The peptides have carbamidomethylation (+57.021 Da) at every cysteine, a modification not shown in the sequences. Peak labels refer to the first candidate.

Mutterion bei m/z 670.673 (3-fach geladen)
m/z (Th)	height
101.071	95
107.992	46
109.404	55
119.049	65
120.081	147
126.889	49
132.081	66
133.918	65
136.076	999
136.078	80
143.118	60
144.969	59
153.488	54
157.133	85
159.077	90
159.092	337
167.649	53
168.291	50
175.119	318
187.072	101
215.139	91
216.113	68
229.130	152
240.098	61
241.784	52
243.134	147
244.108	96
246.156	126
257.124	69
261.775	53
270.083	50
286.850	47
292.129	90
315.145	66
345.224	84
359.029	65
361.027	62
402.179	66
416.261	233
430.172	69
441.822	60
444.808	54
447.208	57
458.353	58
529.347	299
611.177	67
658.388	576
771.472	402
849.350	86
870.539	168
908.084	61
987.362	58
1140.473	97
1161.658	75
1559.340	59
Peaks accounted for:
* 101.071 = immonium Q
* 136.076 = immonium Y
* 159.077 = a2
* 159.092 = immonium W
* 175.119 = y1
* 187.072 = b2
* 215.139 = int(IE-CO)
* 216.113 = int(GW-CO)
* 229.130 = y2-NH3
* 243.134 = int(IE)
* 244.108 = int(GW)
* 246.156 = y2
* 257.124 = int(QQ)
* 292.129 = int(QY)
* 315.145 = int(WQ)
* 345.224 = y3
* 402.179 = a4
* 416.261 = y4
* 430.172 = b4
* 529.347 = y5
* 658.388 = y6
* 771.472 = y7
* 849.350 = b7
* 870.539 = y8
* 1140.473 = b9
* 1161.658 = y10
Rank 1: DAGWQQYYQVIELAVAR
Confidence: 99%
PTMs: none | Chemical formula: C92H136N24O27 | Monoisotopic mass: 2009.0007 Da | Share of listed intensity explained: 74% | Bonds covered: 11 of 16 | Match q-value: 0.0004 | Protein's organism: Escherichia coli | Precursor neutral mass: 2008.997 Da

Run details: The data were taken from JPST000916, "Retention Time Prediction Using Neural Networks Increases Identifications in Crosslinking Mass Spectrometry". Sample origin: Escherichia coli. Sample details: strain: K-12 BW25113; material: cell lysate (soluble high molecular weight proteome); treatment: crosslinked with disuccinimidyl suberate; extract: SEC fractions pooled, SCX and hSAX fractionation; fraction: SCX 18, hSAX 10. The sample was digested using trypsin. Instrument used: Q Exactive.